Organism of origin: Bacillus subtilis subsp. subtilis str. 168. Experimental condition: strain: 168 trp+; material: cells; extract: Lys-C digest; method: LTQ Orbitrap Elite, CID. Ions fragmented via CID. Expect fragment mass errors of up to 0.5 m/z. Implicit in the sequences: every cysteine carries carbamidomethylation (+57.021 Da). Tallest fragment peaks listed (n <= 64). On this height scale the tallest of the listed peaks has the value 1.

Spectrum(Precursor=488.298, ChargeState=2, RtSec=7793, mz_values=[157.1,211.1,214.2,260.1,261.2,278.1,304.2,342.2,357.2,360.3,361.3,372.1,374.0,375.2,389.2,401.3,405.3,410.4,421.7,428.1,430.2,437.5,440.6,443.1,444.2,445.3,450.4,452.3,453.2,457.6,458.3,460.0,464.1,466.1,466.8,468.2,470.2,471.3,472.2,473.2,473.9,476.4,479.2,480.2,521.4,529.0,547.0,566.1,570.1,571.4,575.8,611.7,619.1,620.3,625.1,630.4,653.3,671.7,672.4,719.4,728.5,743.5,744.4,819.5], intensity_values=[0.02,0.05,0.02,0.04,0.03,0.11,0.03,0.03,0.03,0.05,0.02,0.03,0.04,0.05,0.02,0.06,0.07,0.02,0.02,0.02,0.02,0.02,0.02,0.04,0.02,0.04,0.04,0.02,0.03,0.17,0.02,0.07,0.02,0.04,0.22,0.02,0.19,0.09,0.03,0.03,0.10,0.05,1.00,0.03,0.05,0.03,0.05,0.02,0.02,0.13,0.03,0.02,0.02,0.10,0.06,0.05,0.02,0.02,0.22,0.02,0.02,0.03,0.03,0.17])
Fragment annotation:
260.1 → y2 +IK
361.3 → y3 +T
571.4 → y5 +PI
672.4 → y6 +T
819.5 → y7 +F
157.1 → b1 +[+43.0058]-L
304.2 → b2 +F
405.3 → b3 +T
479.2 → p-H2O++
Putative IDs:
1. [+43.0058]-LFTPITIK	very likely
PTMs: carbamylation on the N-terminus | Theoretical neutral mass: 974.5801 Da | Explained intensity: 41% | Bond coverage: 5 of 7 | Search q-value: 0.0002 | Protein's organism: Bacillus subtilis | Measured neutral mass: 974.581 Da | Order not shown by the fragments: P4-I5, I7-K8